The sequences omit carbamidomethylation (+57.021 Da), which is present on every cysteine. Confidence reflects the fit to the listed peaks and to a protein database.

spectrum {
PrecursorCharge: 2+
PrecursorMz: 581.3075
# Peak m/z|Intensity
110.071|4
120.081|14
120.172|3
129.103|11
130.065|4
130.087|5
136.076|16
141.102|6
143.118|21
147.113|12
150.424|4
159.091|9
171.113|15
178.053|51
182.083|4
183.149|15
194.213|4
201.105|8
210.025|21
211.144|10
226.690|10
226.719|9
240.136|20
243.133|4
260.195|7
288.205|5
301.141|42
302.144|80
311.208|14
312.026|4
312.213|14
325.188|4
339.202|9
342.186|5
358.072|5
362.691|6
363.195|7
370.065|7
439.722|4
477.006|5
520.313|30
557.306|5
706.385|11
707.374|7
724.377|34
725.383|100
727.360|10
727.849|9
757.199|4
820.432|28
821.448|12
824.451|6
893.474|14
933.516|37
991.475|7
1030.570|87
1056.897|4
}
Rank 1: MPLNWPYLK [99%]
Chemical formula: C57H84N12O12S
Calculated monoisotopic mass: 1160.6052 Da
Bond coverage: 7 of 8
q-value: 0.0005
Protein: Wolframin (WFS1, O76024)
Residues: 474-482
Species: Homo sapiens
Neutral mass: 1160.600 Da
Cleavage: one end was not made by the enzyme
Peaks accounted for:
129.103  y1-H2O
130.087  y1-NH3
136.076  immonium Y
147.113  y1
159.091  immonium W
201.105  a2
260.195  y2
325.188  internal-PLN
342.186  b3
520.313  y4
706.385  y5
820.432  y6
933.516  y7
1030.570  y8

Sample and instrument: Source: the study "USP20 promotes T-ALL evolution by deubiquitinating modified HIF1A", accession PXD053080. organism=Homo sapiens. The sample: material: cell lysate immunoprecipitate; genotype: USP20-Flag overexpression; treatment: anti-Flag (USP20-Flag) pull-down. Cleavage enzyme: trypsin. Which instrument? Orbitrap Exploris 480. Charge deconvolution was applied to those fragments whose charge was readable.